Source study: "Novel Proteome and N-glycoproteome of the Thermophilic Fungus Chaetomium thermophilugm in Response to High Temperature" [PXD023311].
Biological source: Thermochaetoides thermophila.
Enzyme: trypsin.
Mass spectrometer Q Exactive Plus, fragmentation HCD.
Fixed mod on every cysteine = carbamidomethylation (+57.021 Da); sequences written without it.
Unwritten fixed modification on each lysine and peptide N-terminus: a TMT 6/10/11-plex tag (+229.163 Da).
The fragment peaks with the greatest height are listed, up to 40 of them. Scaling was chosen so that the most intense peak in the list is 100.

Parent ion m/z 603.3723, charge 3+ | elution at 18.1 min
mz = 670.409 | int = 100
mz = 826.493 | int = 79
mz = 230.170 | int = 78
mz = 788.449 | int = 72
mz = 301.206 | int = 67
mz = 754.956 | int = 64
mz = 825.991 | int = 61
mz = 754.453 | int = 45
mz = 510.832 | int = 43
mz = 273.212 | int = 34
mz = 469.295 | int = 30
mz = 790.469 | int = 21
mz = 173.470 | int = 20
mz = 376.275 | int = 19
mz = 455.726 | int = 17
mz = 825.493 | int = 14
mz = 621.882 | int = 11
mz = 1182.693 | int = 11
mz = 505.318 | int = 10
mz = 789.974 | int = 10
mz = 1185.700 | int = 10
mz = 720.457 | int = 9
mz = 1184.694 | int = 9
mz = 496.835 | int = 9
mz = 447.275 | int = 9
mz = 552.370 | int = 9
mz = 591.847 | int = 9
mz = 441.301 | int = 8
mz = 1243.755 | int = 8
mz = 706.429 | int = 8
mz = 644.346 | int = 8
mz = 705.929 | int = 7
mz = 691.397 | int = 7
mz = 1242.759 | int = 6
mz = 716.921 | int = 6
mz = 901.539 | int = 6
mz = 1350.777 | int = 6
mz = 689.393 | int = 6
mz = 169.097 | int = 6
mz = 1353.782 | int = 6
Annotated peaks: y1 376.275 | y2 505.318 | y3 691.397 | y4 788.449 | y6 1242.759 | y6^2 621.882 | y7^2 670.409 | y7^3 447.275 | y8^2 705.929 | y9^2 754.453 | b1 301.206 | b3 469.295 | b6^2 510.832 | b9^2 716.921 | a1 273.212 | a3 441.301 | internal-PA 169.097 | internal-PPK 552.370 | internal-PAPPK 720.457 | intact tag 230.170 | y8^2 M+1 706.429 | y9^2 M+1 754.956 | y6 M+1 1243.755
ID: APAPPKPWEK 0.99
Modifications: only the fixed ones
Molecular formula: C78[13C]12H141N16[15N]3O19
Share of listed intensity explained: 69%
Bonds covered: 8 of 9
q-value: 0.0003
From protein: Uncharacterized protein (CTHT_0005950, G0RYA0)
Residues: 207-216
Species: Chaetomium thermophilum
Observed mass: 1807.095 Da
Order not shown by the fragments: P5-K6